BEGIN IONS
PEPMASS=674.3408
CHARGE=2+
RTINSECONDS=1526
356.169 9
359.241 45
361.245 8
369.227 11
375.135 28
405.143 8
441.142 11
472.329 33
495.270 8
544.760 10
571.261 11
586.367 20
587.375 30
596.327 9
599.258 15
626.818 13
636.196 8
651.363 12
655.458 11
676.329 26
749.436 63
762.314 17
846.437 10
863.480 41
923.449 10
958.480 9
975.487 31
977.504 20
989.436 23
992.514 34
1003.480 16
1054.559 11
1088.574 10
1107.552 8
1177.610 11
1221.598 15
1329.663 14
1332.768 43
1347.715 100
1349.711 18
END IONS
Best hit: [Glu->pyro-Glu]-EIMENYNIALR
Conf.: 0.75
Other possibilities: none found
Ion assignments:
356.169 b3
359.241 y3
375.135 internal MEN
472.329 y4
571.261 a5
586.367 y5
599.258 b5
749.436 y6
762.314 b6
846.437 y7-NH3
863.480 y7
975.487 y8-NH3
989.436 b8
992.514 y8

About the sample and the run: The sample comes from Homo sapiens. The digesting enzyme was trypsin. The instrument used was maXis.